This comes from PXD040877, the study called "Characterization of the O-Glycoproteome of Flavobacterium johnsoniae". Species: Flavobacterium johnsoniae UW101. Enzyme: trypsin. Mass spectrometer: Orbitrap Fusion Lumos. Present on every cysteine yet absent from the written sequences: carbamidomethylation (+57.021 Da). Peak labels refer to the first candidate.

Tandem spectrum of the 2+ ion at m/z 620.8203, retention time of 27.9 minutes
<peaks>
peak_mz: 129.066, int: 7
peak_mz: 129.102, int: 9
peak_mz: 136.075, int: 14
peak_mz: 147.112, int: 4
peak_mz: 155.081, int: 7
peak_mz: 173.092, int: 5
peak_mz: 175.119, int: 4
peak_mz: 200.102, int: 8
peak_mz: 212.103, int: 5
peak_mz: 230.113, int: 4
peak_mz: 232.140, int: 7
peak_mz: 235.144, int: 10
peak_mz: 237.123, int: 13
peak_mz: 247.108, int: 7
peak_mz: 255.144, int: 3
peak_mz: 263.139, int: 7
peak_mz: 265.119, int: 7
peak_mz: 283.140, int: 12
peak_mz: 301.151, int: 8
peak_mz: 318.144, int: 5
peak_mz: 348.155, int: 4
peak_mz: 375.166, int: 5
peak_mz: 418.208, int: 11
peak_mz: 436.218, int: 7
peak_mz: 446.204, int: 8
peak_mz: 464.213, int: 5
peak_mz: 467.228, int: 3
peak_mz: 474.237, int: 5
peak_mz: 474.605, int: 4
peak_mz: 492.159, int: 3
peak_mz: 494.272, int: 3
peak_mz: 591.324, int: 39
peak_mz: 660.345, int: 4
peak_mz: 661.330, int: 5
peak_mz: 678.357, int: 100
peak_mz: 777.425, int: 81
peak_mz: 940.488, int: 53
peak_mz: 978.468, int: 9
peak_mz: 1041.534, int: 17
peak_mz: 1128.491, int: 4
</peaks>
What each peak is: 175.119 (y1 +R), 232.140 (y2 +G), 591.324 (y5 +P(+15.99)FV), 678.357 (y6 +S), 777.425 (y7 +V), 940.488 (y8 +Y), 1041.534 (y9 +T), 129.066 (b2 +AG), 200.102 (b3 +A), 301.151 (b4 +T), 464.213 (b5 +Y), 660.345 (y6-H2O), 661.330 (y6-NH3), 283.140 (b4-H2O), 446.204 (b5-H2O), 436.218 (a5), 155.081 (internal-AT-H2O), 173.092 (internal-AT), 212.103 (internal-GAT-H2O), 230.113 (internal-GAT), 235.144 (internal-YV-CO), 237.123 (internal-TY-CO), 247.108 (internal-TY-H2O), 263.139 (internal-YV), 265.119 (internal-TY), 348.155 (internal-SP(+15.99)F), 136.075 (immonium Y)
Interpretation: AGATYVSP(+15.99)FVGR, 50%
Precursor neutral mass: 1239.626 Da